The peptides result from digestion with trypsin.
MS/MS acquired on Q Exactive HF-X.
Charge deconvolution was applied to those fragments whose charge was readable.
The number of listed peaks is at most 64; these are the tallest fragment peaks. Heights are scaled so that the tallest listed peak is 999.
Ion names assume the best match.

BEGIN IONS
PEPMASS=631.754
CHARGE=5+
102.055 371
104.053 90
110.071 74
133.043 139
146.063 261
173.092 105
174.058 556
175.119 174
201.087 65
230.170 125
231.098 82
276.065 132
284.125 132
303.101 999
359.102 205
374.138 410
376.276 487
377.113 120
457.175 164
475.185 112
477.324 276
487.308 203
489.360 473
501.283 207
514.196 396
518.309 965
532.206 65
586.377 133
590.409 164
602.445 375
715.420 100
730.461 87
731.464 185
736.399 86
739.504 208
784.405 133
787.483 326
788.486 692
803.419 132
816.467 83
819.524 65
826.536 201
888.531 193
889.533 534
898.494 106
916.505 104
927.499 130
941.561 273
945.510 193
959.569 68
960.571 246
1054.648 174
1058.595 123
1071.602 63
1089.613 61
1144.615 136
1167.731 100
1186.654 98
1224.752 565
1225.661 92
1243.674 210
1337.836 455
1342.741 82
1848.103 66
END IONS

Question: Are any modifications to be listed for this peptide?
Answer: Modified: yes (a TMT 6/10/11-plex tag on K2, carbamidomethylation on C11 and a TMT 6/10/11-plex tag on K24).

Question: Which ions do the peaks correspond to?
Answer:
376.28,y1
489.36,y2
602.45,y3
739.50,y4
826.54,y5
941.56,y6
1054.65,y7
1167.73,y8
1224.75,y9
1337.84,y10
487.31,b2
586.38,b3
715.42,b4
816.47,b5
945.51,b6
1058.60,b7
1186.65,b8
1243.67,b9
1342.74,b10
898.49,y14-NH3++
927.50,b6-H2O
1225.66,b9-H2O
102.06,a1
359.10,int. C[Carbamidomethyl]DT-H2O
377.11,int. C[Carbamidomethyl]DT
110.07,immonium H
133.04,immonium C(cam)
230.17,tag ion

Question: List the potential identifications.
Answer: EK[TMT6plex]VETELQGVC[Carbamidomethyl]DTVLGLLDSHLIK[TMT6plex]
Confidence: 99%
Next best: none in contention

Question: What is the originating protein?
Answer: 14-3-3 protein sigma (SFN, P31947), residues 86 to 109.

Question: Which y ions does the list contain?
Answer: y1, y2, y3, y4, y5, y6, y7, y8, y9 and y10.